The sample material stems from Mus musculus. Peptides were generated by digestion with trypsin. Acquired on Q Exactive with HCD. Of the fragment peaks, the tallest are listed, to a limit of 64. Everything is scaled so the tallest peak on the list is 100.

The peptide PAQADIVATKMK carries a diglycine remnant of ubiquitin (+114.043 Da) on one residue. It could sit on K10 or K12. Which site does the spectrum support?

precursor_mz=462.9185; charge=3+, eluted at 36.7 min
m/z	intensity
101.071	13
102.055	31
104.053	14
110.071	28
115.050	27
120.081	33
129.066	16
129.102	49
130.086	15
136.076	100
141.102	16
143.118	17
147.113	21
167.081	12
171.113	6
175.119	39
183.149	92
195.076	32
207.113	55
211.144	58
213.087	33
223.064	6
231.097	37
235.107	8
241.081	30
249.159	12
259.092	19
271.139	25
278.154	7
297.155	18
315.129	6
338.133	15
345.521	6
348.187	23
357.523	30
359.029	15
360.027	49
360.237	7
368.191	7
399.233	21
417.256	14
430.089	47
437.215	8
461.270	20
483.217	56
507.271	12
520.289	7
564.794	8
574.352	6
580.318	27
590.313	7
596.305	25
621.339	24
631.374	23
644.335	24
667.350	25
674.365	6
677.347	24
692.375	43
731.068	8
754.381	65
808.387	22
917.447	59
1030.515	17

y1 at 147.113 and y2 at 278.154 will fit K10 but will not fit K12. The modification lies on K10, hence PAQADIVATK(+114.04)MK.

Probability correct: 99%
Peak annotations:
- 101.071: Q immonium
- 104.053: M immonium
- 129.102: y1-H2O
- 130.086: y1-NH3
- 141.102: a2
- 147.113: y1
- 278.154: y2
- 297.155: b3
- 368.191: b4
- 483.217: b5
- 520.289: y3
- 596.305: b6
- 621.339: y4
- 674.365: y5-H2O
- 692.375: y5